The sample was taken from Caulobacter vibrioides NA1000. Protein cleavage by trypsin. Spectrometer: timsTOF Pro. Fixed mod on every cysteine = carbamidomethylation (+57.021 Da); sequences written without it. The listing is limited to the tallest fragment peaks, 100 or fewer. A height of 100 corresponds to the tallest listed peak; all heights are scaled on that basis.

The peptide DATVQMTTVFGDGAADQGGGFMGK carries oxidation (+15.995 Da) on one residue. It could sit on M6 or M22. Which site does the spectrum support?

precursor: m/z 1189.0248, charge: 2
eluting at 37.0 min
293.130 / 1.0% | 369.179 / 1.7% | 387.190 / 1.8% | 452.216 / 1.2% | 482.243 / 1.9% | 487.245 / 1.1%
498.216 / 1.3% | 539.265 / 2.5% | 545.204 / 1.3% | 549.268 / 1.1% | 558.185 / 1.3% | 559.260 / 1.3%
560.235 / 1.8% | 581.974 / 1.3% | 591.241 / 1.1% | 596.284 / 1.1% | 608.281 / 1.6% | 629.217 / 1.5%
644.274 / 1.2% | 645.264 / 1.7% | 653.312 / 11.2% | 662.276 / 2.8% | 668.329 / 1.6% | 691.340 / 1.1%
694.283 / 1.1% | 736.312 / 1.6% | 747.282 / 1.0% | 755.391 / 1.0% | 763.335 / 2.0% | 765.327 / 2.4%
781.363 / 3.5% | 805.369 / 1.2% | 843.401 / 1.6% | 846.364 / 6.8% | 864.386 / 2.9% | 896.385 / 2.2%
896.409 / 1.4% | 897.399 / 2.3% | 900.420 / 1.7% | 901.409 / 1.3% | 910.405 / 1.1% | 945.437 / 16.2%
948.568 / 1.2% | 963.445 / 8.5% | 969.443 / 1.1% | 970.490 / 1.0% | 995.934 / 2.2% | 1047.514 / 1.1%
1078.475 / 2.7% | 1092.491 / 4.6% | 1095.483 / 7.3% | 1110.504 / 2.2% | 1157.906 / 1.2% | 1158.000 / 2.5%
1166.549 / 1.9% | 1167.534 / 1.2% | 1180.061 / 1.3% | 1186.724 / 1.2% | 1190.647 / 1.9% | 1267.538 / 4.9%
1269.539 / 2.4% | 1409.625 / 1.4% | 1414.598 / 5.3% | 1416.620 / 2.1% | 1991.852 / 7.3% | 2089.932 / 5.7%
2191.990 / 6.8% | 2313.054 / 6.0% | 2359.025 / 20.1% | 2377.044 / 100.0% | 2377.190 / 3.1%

The modification lies on M6, hence DATVQM[Oxidation]TTVFGDGAADQGGGFMGK. There is a fit between y7 at 653.312, b9 at 963.445 and y12 at 1095.483 and M6, and none between y7 at 653.312, b9 at 963.445 and y12 at 1095.483 and M22.

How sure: 0.99
Peak assignments:
369.179 → b4-H2O
387.190 → b4
482.243 → y4
498.216 → b5-NH3
539.265 → y5
596.284 → y6
644.274 → b6-H2O
645.264 → b6-NH3
653.312 → y7
662.276 → b6
763.335 → b7
781.363 → y8
846.364 → b8-H2O
864.386 → b8
896.385 → y9
945.437 → b9-H2O
963.445 → b9
995.934 → y20(2+)
1078.475 → y12-NH3
1092.491 → b10-H2O
1095.483 → y12
1110.504 → b10
1167.534 → b11
1267.538 → y14
1414.598 → y15
2089.932 → y21
2377.044 → precursor